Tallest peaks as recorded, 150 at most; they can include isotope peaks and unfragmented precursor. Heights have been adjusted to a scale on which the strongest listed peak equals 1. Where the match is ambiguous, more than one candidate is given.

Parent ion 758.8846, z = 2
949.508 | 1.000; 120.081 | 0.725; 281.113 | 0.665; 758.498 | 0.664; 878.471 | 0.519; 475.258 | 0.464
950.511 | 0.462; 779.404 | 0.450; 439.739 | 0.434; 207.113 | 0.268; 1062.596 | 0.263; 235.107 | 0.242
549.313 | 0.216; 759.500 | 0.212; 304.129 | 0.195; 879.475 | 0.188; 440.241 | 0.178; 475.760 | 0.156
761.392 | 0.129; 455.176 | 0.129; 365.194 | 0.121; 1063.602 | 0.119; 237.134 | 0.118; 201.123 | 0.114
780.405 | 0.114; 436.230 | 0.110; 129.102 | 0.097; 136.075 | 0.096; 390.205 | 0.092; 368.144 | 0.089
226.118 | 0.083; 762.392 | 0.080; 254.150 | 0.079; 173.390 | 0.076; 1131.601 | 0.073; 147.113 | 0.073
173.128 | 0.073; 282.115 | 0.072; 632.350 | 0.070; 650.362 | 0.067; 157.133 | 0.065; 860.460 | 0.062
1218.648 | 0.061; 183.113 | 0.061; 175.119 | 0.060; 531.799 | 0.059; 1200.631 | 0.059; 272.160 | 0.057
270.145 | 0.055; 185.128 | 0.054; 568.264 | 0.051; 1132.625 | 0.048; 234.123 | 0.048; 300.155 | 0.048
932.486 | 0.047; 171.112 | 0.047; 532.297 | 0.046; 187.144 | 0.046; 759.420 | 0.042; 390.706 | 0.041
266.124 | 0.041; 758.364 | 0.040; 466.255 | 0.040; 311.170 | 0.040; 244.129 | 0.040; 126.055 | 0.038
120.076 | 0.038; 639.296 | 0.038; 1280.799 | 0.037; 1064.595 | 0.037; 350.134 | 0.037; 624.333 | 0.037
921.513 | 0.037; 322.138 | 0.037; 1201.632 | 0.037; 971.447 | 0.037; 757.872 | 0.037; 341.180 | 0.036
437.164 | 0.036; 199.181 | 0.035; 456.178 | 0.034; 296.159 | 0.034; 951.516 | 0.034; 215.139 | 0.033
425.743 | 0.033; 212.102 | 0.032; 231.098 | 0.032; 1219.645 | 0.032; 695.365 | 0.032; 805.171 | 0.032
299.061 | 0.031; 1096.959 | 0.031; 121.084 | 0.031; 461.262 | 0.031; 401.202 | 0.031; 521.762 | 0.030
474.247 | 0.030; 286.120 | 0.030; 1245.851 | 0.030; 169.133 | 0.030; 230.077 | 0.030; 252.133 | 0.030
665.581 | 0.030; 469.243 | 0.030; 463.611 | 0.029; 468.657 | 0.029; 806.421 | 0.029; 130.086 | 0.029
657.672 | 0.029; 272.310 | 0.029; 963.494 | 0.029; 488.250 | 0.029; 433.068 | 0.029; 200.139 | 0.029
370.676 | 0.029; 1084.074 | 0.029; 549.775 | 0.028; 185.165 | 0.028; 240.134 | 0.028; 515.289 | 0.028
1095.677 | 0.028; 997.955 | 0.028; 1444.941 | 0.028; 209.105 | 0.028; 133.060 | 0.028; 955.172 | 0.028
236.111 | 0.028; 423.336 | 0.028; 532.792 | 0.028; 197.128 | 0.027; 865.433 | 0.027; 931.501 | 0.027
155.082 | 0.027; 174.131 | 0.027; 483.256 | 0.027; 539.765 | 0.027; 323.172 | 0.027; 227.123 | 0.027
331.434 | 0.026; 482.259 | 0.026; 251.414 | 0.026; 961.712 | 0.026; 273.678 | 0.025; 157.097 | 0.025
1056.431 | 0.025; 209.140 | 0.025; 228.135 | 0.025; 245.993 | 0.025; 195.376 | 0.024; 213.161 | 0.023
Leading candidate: VHQALTEVAISSFD (0.99)
Modifications: none
Formula: C67H105N17O23
Theoretical neutral mass: 1515.7569 Da
Mass error: -1.5 ppm
Share of listed intensity explained: 71%
Bond coverage: 11 of 13
Observed mass: 1515.755 Da
Termini: one end was not made by the enzyme
Order taken from the database: V1-H2, F13-D14
Peak labels: 281.113 = y2, 368.144 = y3, 455.176 = y4, 568.264 = y5, 639.296 = y6, 237.134 = b2, 365.194 = b3, 436.230 = b4, 549.313 = b5, 650.362 = b6, 779.404 = b7, 390.205 = b7(2+), 878.471 = b8, 439.739 = b8(2+), 949.508 = b9, 475.258 = b9(2+), 1062.596 = b10, 531.799 = b10(2+), 350.134 = y3-H2O, 437.164 = y4-H2O, 632.350 = b6-H2O, 761.392 = b7-H2O, 860.460 = b8-H2O, 931.501 = b9-H2O, 932.486 = b9-NH3, 466.255 = b9-H2O(2+), 1218.648 = b12-H2O, 209.140 = a2, 921.513 = a9, 157.133 = int. AL-CO, 171.112 = int. VA, 173.128 = int. IS-CO, 183.113 = int. IS-H2O, 185.128 = int. AL, 187.144 = int. LT-CO, 197.128 = int. LT-H2O, 201.123 = int. IS, 207.113 = int. SF-CO, 215.139 = int. LT, 231.098 = int. TE, 235.107 = int. SF, 254.150 = int. AIS-H2O, 266.124 = int. HQ, 272.160 = int. AIS, 300.155 = int. EVA, 304.129 = int. SSF-H2O, 322.138 = int. SSF, 401.202 = int. TEVA, 120.081 = imm(F), 121.084 = imm(F) iso1, 236.111 = int. SF iso1, 282.115 = y2 iso1, 390.706 = b7(2+) iso1, 440.241 = b8(2+) iso1, 456.178 = y4 iso1, 475.760 = b9(2+) iso1, 532.297 = b10(2+) iso1, 762.392 = b7-H2O iso1, 780.405 = b7 iso1, 879.475 = b8 iso1, 950.511 = b9 iso1, 951.516 = b9 iso2, 1063.602 = b10 iso1, 1219.645 = b12-H2O iso1

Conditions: Sample details: organism: human gut microbiota; material: fecal microbes (stool). Digestion was done with trypsin. The fragmentation method was HCD, and the measurements were made on Orbitrap Fusion.